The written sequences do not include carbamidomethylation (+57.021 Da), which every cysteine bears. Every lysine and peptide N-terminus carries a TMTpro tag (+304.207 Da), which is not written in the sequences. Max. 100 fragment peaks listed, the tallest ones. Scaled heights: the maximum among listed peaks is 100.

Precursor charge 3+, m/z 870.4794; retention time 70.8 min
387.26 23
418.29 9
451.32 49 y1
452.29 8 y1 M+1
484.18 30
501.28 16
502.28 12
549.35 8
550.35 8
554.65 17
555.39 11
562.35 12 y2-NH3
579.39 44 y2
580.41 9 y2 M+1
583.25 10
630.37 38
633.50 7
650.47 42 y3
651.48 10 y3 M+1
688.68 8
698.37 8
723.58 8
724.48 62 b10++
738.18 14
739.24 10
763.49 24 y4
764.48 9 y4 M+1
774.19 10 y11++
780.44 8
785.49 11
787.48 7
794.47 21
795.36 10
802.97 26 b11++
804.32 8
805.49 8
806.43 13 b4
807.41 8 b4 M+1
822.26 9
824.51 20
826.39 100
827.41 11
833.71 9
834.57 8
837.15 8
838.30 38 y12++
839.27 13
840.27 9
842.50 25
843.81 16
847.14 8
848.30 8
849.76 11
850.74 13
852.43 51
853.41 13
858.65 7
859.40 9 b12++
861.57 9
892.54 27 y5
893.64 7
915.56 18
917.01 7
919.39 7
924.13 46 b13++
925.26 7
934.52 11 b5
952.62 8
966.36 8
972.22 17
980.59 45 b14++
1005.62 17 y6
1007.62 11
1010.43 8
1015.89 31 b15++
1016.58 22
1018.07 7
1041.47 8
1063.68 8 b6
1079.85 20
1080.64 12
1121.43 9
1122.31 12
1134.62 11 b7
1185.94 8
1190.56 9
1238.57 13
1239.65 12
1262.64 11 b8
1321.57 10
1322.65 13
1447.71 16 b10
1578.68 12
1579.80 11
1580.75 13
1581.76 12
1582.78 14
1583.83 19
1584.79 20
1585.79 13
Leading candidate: MQELQEAQNAR[+0.9840]IEIAQK (0.85); none of these (0.15)
Modified residues: citrullination on R11 | Molecular formula: C99[13C]14H191N27[15N]4O36S | Error: +0.9 ppm | Share of listed intensity explained: 37% | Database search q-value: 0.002 | Protein match: Tight junction protein 2 (TJP2, Q9UDY2) | Species: Homo sapiens | Measured neutral mass: 2608.416 Da | Order not shown by the fragments: M1-L4, N9-A10

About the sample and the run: In terms of species, the sample is from Homo sapiens. Recorded for this sample: material: retina (macular punch inferior to fovea); mixed in multiplex: post-mortem interval 12 h and 18 h, 7 donors; fraction: high pH fraction 23% acetonitrile. Cleavage enzyme: trypsin. Fragmentation was carried out by CID, with Orbitrap Eclipse as the instrument. Fragment masses are of low resolution, good to about 0.5 m/z.